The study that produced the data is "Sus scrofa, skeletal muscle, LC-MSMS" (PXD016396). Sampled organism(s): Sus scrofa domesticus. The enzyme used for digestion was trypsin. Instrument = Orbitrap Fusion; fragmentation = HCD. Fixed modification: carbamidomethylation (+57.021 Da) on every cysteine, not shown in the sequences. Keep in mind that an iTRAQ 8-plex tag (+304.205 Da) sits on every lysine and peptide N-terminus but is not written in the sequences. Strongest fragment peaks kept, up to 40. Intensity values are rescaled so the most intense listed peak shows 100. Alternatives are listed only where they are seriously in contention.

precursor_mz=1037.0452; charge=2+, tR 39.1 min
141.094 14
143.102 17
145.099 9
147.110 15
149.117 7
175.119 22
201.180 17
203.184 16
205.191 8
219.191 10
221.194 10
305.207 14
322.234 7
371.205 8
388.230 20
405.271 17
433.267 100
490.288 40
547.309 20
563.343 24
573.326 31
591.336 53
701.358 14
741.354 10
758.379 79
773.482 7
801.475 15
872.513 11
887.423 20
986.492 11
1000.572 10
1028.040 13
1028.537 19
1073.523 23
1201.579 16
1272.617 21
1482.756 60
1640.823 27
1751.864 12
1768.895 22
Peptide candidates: {"QGTPLAQSVEGPSENVR": "99%"}
Modified residues: only the fixed ones
Elemental formula: C80[13C]7H145N26[15N]O31
Protein match: Cytochrome b-c1 complex subunit 1, mitochondrial (UQCRC1, A0A4X1T0P2)
Neutral mass: 2072.076 Da
Peptide ends: one end was not made by the enzyme
Stretches of unproven order: P4-L5, P12-E14, N15-V16
Identified fragments:
ion	m/z
b1	433.27
y7	758.38
y14	1482.76
b3	591.34
b2	490.29
b3-H2O	573.33
y16	1640.82
a3	563.34
y10	1073.52
y1	175.12
y12	1272.62
y3	388.23
y8	887.42
p-NH3²⁺	1028.54
a1	405.27
y11	1201.58
b5	801.48
y6	701.36
p-H2O²⁺	1028.04
b6	872.51
y9	986.49
b7	1000.57
y7-NH3	741.35
y3-NH3	371.21
a5	773.48